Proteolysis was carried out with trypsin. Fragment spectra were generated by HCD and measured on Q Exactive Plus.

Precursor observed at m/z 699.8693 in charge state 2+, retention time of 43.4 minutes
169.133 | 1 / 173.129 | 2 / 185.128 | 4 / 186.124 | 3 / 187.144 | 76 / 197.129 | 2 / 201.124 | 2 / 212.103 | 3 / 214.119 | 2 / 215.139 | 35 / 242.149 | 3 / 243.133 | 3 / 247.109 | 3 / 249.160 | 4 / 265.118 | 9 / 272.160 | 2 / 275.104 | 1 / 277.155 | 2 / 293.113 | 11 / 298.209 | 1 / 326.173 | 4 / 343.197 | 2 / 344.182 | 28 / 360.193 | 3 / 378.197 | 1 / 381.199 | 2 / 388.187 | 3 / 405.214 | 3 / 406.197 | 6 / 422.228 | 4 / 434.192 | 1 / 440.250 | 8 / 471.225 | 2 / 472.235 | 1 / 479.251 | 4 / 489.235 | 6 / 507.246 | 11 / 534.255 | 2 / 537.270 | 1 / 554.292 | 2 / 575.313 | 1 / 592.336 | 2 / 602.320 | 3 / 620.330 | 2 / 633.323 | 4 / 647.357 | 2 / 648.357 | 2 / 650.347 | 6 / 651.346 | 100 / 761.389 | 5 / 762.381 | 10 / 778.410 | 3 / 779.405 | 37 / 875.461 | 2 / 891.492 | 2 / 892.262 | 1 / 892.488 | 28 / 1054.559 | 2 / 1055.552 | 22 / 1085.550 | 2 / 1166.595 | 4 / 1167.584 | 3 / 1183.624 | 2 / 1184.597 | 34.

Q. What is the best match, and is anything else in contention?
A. TIEYLQPNPASR(+10)
Confidence: firm, 99%

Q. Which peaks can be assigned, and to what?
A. 185.128 (y1); 187.144 (a2); 197.129 (b2-18); 212.103 (internal-PN); 215.139 (b2); 242.149 (internal-LQ); 243.133 (internal-IE); 249.160 (internal-YL-28); 265.118 (internal-EY-28); 272.160 (y2); 275.104 (internal-EY-18); 277.155 (internal-YL); 293.113 (internal-EY); 326.173 (y6(2+)); 343.197 (y3); 344.182 (b3); 381.199 (y7-18(2+)); 388.187 (internal-IEY-18); 405.214 (internal-YLQ); 406.197 (internal-IEY); 440.250 (y4); 479.251 (a4); 489.235 (b4-18); 507.246 (b4); 534.255 (internal-EYLQ); 537.270 (y5-17); 554.292 (y5); 592.336 (a5); 602.320 (b5-18); 620.330 (b5); 651.346 (y6); 761.389 (y7-18); 762.381 (y7-17); 779.405 (y7); 875.461 (y8-17); 892.488 (y8); 1055.552 (y9); 1166.595 (y10-18); 1184.597 (y10)